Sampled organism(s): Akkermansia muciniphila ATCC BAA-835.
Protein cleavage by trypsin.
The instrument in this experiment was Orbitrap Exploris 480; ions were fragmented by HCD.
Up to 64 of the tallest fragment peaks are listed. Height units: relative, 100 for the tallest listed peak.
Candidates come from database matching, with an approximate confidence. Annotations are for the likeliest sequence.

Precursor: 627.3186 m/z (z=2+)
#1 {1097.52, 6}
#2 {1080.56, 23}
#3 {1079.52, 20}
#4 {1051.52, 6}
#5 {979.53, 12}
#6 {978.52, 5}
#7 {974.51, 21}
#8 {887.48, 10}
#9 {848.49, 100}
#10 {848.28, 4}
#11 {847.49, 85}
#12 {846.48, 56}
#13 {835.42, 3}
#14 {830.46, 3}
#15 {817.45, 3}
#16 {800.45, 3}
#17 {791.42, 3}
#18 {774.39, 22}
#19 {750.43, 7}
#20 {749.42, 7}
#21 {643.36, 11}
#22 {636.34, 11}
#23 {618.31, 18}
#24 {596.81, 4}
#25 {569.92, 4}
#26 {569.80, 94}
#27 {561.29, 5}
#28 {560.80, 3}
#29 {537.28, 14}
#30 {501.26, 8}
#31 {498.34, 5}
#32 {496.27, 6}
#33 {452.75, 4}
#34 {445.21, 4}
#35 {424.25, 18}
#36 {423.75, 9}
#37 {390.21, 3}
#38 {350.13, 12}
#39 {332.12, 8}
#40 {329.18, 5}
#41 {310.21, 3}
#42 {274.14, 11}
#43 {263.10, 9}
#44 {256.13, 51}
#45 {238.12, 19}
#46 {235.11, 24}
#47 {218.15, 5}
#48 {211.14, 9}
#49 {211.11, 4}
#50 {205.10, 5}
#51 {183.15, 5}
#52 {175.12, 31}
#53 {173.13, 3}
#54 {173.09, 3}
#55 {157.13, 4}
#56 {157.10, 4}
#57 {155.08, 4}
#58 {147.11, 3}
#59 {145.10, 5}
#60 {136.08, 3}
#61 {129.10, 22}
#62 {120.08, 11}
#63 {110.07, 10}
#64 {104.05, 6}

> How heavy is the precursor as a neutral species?
Result 1252.623 Da; calc: (m/z − 1.00728) × 2.

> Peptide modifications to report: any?
No modifications to list.

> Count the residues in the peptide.
Number of residues: 10.

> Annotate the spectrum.
175.12 = y1 +R | 791.42 = y6 | 452.75 = y7²⁺ +L | 496.27 = y8²⁺ +S | 569.80 = y9²⁺ +F | 263.10 = b2 +DF | 350.13 = b3 +S | 1079.52 = b9 | 643.36 = y5-NH3 | 774.39 = y6-NH3 | 887.48 = y7-NH3 | 974.51 = y8-NH3 | 560.80 = y9-H2O²⁺ | 561.29 = y9-NH3²⁺ | 332.12 = b3-H2O | 445.21 = b4-H2O | 235.11 = a2 | 1051.52 = a9 | 618.31 = parent-H2O²⁺ | 104.05 = immonium M | 120.08 = immonium F

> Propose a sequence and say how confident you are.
{"DFSLMSRIER": "confident, 99%"}
Probably mixed in: ATTMPLVFQSR (2+, m/z 625.83): 173.09 = b2 | 274.14 = b3 | 390.21 = y3 | 537.28 = y4 | 636.34 = y5 | 846.48 = y7